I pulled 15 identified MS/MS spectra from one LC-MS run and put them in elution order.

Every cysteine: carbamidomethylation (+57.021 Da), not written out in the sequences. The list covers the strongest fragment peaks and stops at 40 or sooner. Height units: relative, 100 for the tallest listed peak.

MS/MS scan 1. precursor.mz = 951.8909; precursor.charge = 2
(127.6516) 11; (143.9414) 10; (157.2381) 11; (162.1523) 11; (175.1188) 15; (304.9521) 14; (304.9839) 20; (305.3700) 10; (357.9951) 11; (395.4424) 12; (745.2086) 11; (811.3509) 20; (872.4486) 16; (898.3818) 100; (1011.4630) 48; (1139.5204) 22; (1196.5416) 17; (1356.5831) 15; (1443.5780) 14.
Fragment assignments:
175.1188 → y1
811.3509 → y8
898.3818 → y9
1011.4630 → y10
1139.5204 → y12
1196.5416 → y13
1356.5831 → y14
Peptide matches:
1. NSGNSSCGGAISSSSSNSSR	0.90
Calculated mass: 1901.7770 Da
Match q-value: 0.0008
From protein: Oxysterol-binding protein-related protein 11 (Osbpl11, Q8CI95)
Species: Mus musculus

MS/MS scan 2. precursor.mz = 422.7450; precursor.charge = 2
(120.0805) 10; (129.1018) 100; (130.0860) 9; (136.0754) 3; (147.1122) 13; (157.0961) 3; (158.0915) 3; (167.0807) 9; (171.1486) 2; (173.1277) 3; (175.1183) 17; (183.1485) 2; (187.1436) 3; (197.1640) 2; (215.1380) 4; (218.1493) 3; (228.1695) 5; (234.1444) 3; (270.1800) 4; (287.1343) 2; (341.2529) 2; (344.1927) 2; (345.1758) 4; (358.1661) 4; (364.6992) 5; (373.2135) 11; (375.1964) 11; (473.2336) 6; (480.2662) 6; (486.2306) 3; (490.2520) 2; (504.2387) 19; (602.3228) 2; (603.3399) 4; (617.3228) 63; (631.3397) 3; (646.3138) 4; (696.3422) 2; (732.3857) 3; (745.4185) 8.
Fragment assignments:
158.0915 → y1-NH3
175.1183 → y1
228.1695 → b2
287.1343 → y2-NH3
341.2529 → b3
364.6992 → y6-NH3++
373.2135 → y6++
375.1964 → y3
486.2306 → y4-H2O
504.2387 → y4
617.3228 → y5
745.4185 → y6
Peptide matches:
1. VKLEAER	0.98
Calculated mass: 843.4814 Da
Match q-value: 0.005
From protein: Serine--tRNA ligase, cytoplasmic (Sars1, P26638)
Species: Mus musculus

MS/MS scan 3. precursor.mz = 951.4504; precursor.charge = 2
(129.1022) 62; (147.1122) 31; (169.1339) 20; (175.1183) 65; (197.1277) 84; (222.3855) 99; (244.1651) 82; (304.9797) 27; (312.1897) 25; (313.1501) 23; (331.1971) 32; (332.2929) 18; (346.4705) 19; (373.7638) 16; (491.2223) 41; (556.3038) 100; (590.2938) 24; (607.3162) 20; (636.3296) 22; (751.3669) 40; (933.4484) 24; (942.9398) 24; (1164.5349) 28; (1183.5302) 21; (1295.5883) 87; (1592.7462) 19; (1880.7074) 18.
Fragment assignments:
129.1022 → y1-H2O
147.1122 → y1
244.1651 → y2
313.1501 → int PQS
331.1971 → y3
491.2223 → b4-NH3
556.3038 → y5
590.2938 → b5-NH3
607.3162 → b5
942.9398 → prec-NH3++
1164.5349 → y11
1183.5302 → b11
1295.5883 → y12
Peptide matches:
1. QLEHVMGSATEYPQSPK	0.90
Calculated mass: 1900.8989 Da
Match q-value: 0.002
From protein: Kinesin-like protein KIF15 (Kif15, Q6P9L6)
Species: Mus musculus

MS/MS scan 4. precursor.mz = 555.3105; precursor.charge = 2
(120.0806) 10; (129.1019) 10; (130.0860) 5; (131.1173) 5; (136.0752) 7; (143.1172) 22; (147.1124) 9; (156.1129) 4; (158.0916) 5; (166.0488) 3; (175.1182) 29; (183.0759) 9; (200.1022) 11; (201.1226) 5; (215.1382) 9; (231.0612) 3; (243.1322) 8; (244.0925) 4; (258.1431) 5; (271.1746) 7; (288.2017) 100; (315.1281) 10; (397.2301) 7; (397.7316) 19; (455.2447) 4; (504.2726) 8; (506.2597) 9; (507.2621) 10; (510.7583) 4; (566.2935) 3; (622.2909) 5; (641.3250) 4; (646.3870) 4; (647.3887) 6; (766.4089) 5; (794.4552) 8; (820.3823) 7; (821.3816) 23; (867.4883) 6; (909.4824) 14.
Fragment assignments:
129.1019 → y1-H2O
130.0860 → y1-NH3
147.1124 → y1
215.1382 → a2
243.1322 → b2
258.1431 → y2-H2O
504.2726 → y4
641.3250 → y5
867.4883 → y7
Peptide matches:
1. LELLHEVEK	0.90
Calculated mass: 1108.6128 Da
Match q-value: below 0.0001
From protein: Kinesin-like protein KIF1B (Kif1b, Q60575)
Species: Mus musculus

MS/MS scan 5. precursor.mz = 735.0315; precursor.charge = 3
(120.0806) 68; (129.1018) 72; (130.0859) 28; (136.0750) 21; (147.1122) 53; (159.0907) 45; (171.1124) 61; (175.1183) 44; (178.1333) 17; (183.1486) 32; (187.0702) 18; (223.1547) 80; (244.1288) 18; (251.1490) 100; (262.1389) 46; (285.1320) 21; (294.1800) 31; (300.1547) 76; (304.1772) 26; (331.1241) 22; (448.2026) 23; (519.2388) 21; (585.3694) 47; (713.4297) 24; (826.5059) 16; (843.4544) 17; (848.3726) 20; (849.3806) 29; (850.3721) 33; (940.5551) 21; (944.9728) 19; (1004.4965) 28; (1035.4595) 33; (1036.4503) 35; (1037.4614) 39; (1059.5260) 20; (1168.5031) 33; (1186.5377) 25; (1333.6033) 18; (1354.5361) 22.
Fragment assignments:
175.1183 → y1
223.1547 → a2
251.1490 → b2
304.1772 → b3-H2O
585.3694 → y5
713.4297 → y6
826.5059 → y7
849.3806 → b15-H2O++
940.5551 → y8
Peptide matches:
1. HLAQIGDEM(ox)DHNIQPTLVR	0.90
Calculated mass: 2202.0852 Da
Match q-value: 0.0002
From protein: BH3-interacting domain death agonist (Bid, P70444)
Species: Mus musculus

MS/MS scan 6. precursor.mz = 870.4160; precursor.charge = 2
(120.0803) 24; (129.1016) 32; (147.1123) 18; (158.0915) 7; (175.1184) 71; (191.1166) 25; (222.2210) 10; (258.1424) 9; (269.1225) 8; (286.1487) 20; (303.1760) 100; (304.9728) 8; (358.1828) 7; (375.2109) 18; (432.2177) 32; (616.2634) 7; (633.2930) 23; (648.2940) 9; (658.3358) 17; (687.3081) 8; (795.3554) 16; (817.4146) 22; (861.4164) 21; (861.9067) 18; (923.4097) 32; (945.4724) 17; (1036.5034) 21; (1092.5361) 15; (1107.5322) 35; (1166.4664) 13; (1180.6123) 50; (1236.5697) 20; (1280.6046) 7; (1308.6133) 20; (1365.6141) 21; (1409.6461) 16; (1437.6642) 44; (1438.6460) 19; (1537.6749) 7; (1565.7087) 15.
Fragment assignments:
120.0803 → imm F
158.0915 → y1-NH3
175.1184 → y1
191.1166 → a2
286.1487 → y2-NH3
303.1760 → y2
358.1828 → b3-NH3
375.2109 → b3
432.2177 → y3
616.2634 → b5-NH3
633.2930 → b5
648.2940 → y5
687.3081 → b6-NH3
795.3554 → y6
817.4146 → b7
861.4164 → prec-H2O++
861.9067 → prec-NH3++
923.4097 → y7
945.4724 → b8
1036.5034 → y8
1092.5361 → b9
1107.5322 → y9
1236.5697 → y10
1308.6133 → b11
1365.6141 → y11
1437.6642 → b12
1565.7087 → b13
Peptide matches:
1. AFREEAIQFSEEQR	0.99
Calculated mass: 1738.8275 Da
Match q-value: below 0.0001
From protein: X-ray repair cross-complementing protein 5 (Xrcc5, P27641)
Species: Mus musculus

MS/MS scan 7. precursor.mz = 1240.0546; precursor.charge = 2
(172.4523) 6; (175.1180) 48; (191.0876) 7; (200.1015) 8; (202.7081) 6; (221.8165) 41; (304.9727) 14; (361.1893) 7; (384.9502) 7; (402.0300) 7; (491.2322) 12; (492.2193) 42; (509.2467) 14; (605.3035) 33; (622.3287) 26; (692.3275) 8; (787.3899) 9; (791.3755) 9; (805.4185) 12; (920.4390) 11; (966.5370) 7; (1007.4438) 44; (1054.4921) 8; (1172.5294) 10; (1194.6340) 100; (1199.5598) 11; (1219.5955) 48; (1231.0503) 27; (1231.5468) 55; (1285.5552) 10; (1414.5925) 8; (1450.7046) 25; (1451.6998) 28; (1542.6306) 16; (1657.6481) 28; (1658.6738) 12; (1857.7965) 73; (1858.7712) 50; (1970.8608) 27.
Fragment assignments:
175.1180 → y1
200.1015 → b2
491.2322 → b5-H2O
492.2193 → b5-NH3
509.2467 → b5
605.3035 → b6-NH3
622.3287 → b6
692.3275 → b7-NH3
791.3755 → y6
805.4185 → b8-NH3
920.4390 → y7
1007.4438 → y8
1231.0503 → prec-H2O++
1231.5468 → prec-NH3++
1285.5552 → y10
1414.5925 → y11
1542.6306 → y12
1657.6481 → y13
1857.7965 → y15
1970.8608 → y16
Peptide matches:
1. QAATHISLDQEYDSESSQQWR	0.99
Calculated mass: 2478.1048 Da
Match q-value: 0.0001
From protein: Trafficking protein particle complex 8 (Trappc8, A0A286YCX6)
Species: Mus musculus

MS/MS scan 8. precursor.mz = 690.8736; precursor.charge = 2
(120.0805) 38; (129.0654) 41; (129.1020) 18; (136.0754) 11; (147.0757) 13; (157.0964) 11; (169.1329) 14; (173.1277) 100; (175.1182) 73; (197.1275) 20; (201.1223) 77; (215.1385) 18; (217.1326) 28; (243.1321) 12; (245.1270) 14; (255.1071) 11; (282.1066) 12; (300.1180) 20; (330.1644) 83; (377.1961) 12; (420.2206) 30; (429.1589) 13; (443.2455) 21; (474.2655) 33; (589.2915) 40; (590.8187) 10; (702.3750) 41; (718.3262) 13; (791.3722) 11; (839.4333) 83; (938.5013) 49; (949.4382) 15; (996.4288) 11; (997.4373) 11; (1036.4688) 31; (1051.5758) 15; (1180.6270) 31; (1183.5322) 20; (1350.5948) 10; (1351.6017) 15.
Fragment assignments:
173.1277 → a2
175.1182 → y1
201.1223 → b2
215.1385 → int EI-CO
243.1321 → int EI
330.1644 → b3
420.2206 → y7++
443.2455 → b4
474.2655 → y4
589.2915 → y5
590.8187 → y10++
702.3750 → y6
839.4333 → y7
938.5013 → y8
1051.5758 → y9
1180.6270 → y10
Peptide matches:
1. TVEIVHIDIADR	0.99
Calculated mass: 1379.7409 Da
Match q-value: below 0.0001
From protein: Phosphatidylinositol transfer protein beta isoform (Pitpnb, P53811)
Species: Mus musculus

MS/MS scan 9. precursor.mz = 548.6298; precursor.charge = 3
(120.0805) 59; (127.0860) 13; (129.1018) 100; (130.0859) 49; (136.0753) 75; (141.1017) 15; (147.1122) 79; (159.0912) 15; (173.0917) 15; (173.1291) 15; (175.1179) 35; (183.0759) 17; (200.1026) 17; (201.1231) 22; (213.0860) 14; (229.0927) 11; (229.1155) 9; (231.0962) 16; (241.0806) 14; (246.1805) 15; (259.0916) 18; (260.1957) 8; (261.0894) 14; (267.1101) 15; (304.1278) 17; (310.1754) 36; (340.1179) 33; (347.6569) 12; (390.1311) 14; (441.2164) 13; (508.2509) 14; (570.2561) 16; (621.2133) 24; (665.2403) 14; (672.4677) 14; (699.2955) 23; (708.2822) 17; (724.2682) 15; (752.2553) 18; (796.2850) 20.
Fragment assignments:
129.1018 → y1-H2O
130.0859 → y1-NH3
147.1122 → y1
183.0759 → b2-NH3
200.1026 → b2
246.1805 → y2
672.4677 → y6
Peptide matches:
1. AQGVEEGATETLVLVK	0.90
Calculated mass: 1642.8778 Da
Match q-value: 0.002
From protein: Inactive tyrosine-protein kinase 7 (Ptk7, Q8BKG3)
Species: Mus musculus

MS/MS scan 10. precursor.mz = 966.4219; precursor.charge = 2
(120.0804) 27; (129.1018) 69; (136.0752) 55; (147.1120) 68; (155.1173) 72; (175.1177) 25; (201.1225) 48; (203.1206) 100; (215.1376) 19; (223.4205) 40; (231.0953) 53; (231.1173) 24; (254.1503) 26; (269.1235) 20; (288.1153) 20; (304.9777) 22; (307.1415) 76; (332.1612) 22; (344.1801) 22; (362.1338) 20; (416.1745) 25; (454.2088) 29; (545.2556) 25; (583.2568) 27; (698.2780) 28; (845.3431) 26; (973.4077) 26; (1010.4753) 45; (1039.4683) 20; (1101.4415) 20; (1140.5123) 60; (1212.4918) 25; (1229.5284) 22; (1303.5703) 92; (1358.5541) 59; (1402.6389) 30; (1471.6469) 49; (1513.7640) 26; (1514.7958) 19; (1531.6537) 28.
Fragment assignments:
120.0804 → imm F
129.1018 → y1-H2O
147.1120 → y1
203.1206 → a2
231.0953 → int TE
231.1173 → b2
307.1415 → y2
332.1612 → b3
344.1801 → int TEL
362.1338 → int MTE
454.2088 → y3
583.2568 → y4
698.2780 → y5
845.3431 → y6
973.4077 → y7
1101.4415 → y8
1212.4918 → y9-NH3
1229.5284 → y9
1358.5541 → y10
1471.6469 → y11
Peptide matches:
1. VMTELEQQQFDEFCK	0.99
Calculated mass: 1930.8441 Da
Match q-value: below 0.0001
From protein: Small vasohibin-binding protein (Svbp, Q99LQ4)
Species: Mus musculus

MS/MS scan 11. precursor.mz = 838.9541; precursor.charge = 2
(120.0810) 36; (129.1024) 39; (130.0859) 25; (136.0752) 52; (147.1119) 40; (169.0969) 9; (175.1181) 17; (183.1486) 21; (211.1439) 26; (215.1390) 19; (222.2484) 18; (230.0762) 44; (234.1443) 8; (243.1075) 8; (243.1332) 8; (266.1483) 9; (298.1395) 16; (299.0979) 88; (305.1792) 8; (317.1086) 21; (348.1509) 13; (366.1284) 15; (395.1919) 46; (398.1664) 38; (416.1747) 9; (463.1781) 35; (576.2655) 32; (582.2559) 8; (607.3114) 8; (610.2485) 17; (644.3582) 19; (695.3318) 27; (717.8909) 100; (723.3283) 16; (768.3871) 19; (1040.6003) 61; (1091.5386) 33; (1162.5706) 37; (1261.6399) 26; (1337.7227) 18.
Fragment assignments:
129.1024 → y1-H2O
130.0859 → y1-NH3
147.1119 → y1
215.1390 → a2
243.1332 → b2
266.1483 → int PPA
298.1395 → int PAE
305.1792 → y3
395.1919 → int PPAE
644.3582 → y6
717.8909 → y14++
1040.6003 → y10
1337.7227 → y13
Peptide matches:
1. ELPPAEPVLSPLEGTK	0.90
Calculated mass: 1675.9033 Da
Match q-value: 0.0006
From protein: Polymerase delta-interacting protein 3 (Poldip3, Q8BG81)
Species: Mus musculus
Likely interfering peptide: NDSVVAGGGAIEMELSK (2+), giving b2 230.0762, y2 234.1443, b3 317.1086, b4 416.1747, y5 607.3114, y11 1091.5386, y12 1162.5706, y13 1261.6399

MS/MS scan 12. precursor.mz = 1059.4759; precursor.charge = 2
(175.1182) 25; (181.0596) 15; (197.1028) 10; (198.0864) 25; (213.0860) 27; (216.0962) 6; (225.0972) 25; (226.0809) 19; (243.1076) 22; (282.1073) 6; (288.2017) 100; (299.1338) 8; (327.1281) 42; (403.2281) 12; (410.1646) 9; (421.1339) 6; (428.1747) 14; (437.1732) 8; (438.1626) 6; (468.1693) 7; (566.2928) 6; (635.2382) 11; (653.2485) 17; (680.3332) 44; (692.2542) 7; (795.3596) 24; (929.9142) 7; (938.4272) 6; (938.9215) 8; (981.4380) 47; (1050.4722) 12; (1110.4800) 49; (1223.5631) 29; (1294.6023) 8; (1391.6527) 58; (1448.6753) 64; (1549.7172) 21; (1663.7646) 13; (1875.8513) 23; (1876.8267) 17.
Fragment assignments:
175.1182 → y1
198.0864 → int NT-H2O
213.0860 → int PD
216.0962 → int NT
225.0972 → b2-H2O
226.0809 → b2-NH3
243.1076 → b2
288.2017 → y2
327.1281 → int NPD
403.2281 → y3
428.1747 → int PDNT
437.1732 → b4-H2O
438.1626 → b4-NH3
566.2928 → y4
653.2485 → b6-NH3
680.3332 → y5
795.3596 → y6
929.9142 → y16-NH3++
938.4272 → y16++
938.9215 → y16++ isotope
981.4380 → y7
1050.4722 → prec-H2O++
1110.4800 → y8
1223.5631 → y9
1294.6023 → y10
1391.6527 → y11
1448.6753 → y12
1549.7172 → y13
1663.7646 → y14
1875.8513 → y16
Peptide matches:
1. QNPDNTGPALEWDNYDLR	0.99
Calculated mass: 2116.9450 Da
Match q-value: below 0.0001
From protein: E3 SUMO-protein ligase RanBP2 (Ranbp2, Q9ERU9)
Species: Mus musculus

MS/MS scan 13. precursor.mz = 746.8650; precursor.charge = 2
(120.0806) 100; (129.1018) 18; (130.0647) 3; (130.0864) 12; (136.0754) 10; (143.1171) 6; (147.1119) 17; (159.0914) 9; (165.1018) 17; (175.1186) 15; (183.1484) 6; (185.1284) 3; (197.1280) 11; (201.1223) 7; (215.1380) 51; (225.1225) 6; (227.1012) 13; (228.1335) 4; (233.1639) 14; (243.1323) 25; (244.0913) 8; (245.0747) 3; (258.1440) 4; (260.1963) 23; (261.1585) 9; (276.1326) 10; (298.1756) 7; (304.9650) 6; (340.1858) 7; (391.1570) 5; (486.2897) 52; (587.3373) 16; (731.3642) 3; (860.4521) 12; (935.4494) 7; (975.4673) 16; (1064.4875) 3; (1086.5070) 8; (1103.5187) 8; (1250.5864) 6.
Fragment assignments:
120.0806 → imm F
129.1018 → y1-H2O
130.0864 → y1-NH3
147.1119 → y1
159.0914 → imm W
215.1380 → a2
225.1225 → b2-H2O
227.1012 → int PE
233.1639 → int LF-CO
243.1323 → b2
244.0913 → int QD
260.1963 → y2
261.1585 → int LF
276.1326 → int FQ
340.1858 → int PEL
391.1570 → int FQD
486.2897 → y4
587.3373 → y5
860.4521 → y7
975.4673 → y8
1086.5070 → b9-H2O
1103.5187 → y9
1250.5864 → y10
Peptide matches:
1. ELFQDSWTPELK	0.99
Calculated mass: 1491.7246 Da
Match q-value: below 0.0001
From protein: LisH domain-containing protein ARMC9 (Armc9, Q9D2I5)
Species: Mus musculus

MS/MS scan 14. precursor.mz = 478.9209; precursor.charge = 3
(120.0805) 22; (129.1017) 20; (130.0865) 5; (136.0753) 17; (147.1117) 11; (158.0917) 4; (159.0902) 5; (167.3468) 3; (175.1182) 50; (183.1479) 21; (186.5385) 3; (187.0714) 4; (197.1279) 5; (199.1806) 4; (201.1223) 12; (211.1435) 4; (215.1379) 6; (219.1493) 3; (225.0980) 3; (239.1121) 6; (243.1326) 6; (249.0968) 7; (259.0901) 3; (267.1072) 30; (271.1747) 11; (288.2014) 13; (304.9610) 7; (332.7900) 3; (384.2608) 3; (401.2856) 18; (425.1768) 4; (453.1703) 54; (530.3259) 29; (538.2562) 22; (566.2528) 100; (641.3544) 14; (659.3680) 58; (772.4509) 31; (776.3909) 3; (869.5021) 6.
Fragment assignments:
158.0917 → y1-NH3
175.1182 → y1
183.1479 → int LP-CO
187.0714 → int EG
211.1435 → int LP
215.1379 → int EL-CO
239.1121 → a2
243.1326 → int EL
249.0968 → b2-H2O
259.0901 → int EE
267.1072 → b2
271.1747 → y2-NH3
288.2014 → y2
384.2608 → y3-NH3
401.2856 → y3
425.1768 → a4
453.1703 → b4
530.3259 → y4
538.2562 → a5
566.2528 → b5
641.3544 → y5-H2O
659.3680 → y5
772.4509 → y6
776.3909 → b7
869.5021 → y7
Peptide matches:
1. HEGELPLEELLR	0.99
Calculated mass: 1433.7514 Da
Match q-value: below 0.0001

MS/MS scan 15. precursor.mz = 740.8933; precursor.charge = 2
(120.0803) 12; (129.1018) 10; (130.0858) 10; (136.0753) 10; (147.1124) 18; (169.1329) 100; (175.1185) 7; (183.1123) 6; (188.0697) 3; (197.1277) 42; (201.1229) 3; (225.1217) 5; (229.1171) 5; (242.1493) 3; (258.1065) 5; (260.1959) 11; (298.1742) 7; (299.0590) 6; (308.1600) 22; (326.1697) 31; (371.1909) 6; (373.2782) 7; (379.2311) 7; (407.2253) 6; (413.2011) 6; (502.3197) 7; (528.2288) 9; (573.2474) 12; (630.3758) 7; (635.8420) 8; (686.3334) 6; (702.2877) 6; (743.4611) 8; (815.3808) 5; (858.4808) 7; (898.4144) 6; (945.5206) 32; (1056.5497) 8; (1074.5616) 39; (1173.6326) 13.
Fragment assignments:
129.1018 → y1-H2O
130.0858 → y1-NH3
147.1124 → y1
169.1329 → int VP-CO
183.1123 → a2
197.1277 → int VP
201.1229 → int VE-CO
229.1171 → int VE
242.1493 → int LQ
258.1065 → int QE
260.1959 → y2
308.1600 → b3
326.1697 → int PVE
371.1909 → int LQE
373.2782 → y3
379.2311 → a4
407.2253 → b4
413.2011 → int PVES
502.3197 → y4
528.2288 → int PVESD
630.3758 → y5
635.8420 → y11++
743.4611 → y6
858.4808 → y7
945.5206 → y8
1056.5497 → y9-H2O
1074.5616 → y9
1173.6326 → y10
Peptide matches:
1. (pyro)-QVPVESDLQEIIK	0.99
Calculated mass: 1479.7821 Da
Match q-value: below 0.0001

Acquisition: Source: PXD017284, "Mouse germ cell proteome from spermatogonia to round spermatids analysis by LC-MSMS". The sample is from Mus musculus. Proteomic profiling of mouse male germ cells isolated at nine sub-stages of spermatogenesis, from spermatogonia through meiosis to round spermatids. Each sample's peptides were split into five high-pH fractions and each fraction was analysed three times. The sample: material: male germ cells; fraction: fraction 1. Protein cleavage by trypsin. The measurements used Q Exactive HF as the mass spectrometer and HCD for fragmentation.